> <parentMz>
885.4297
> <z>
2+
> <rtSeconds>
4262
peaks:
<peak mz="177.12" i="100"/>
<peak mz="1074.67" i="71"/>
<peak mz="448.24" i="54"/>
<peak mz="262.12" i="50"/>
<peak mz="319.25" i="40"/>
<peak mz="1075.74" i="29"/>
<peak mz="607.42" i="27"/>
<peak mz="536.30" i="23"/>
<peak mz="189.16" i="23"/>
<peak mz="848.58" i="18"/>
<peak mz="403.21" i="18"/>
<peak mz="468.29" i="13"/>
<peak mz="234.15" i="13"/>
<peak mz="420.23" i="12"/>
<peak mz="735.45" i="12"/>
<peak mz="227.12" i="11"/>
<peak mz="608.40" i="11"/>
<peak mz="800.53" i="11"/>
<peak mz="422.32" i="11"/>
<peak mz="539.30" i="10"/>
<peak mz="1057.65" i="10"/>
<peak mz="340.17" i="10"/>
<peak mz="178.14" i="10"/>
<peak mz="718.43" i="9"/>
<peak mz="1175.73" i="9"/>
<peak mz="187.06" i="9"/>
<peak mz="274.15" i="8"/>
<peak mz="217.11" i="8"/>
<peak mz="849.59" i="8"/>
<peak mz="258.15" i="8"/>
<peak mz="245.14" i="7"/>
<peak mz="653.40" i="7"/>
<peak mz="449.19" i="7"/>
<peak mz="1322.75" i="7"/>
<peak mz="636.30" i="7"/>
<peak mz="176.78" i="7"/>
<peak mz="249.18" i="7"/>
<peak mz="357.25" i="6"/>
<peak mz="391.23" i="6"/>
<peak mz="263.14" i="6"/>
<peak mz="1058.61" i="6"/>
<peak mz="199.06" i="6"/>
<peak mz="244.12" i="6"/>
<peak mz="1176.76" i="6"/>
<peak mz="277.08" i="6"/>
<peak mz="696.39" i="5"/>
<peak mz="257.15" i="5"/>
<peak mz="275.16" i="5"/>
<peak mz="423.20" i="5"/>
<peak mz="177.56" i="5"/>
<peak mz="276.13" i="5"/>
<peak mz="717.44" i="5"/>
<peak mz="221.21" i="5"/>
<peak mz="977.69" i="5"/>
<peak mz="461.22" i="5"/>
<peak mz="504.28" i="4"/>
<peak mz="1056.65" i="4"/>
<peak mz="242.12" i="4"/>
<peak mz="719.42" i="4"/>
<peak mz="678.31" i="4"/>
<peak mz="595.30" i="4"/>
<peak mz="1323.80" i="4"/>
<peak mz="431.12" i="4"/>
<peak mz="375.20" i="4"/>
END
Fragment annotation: 422.32 (y3 +FQK), 536.30 (y4 +N), 607.42 (y5 +A), 735.45 (y6 +Q), 848.58 (y7 +L), 977.69 (y8 +E), 1074.67 (y9 +P), 1175.73 (y10 +T), 1322.75 (y11 +F), 262.12 (b2 +[Carbamidomethyl]-FG), 319.25 (b3 +G), 448.24 (b4 +E), 595.30 (b5 +F), 696.39 (b6 +T), 257.15 (y2-H2O), 258.15 (y2-NH3), 718.43 (y6-NH3), 1056.65 (y9-H2O), 1057.65 (y9-NH3), 244.12 (b2-H2O), 245.14 (b2-NH3), 678.31 (b6-H2O), 177.12 (a1), 234.15 (a2), 420.23 (a4), 449.19 (b4 M+1), 608.40 (y5 M+1), 719.42 (y6-NH3 M+1), 849.59 (y7 M+1), 1058.61 (y9-NH3 M+1), 1075.74 (y9 M+1), 1176.76 (y10 M+1), 1323.80 (y11 M+1)
Proposed sequence: [Carbamidomethyl]-FGGEFTPELQANFQK
Confidence: 70%
Measured neutral mass: 1768.845 Da

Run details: Proteins were cut into peptides with trypsin. Fragmentation | HCD. Fragment m/z values are accurate only to about 0.5.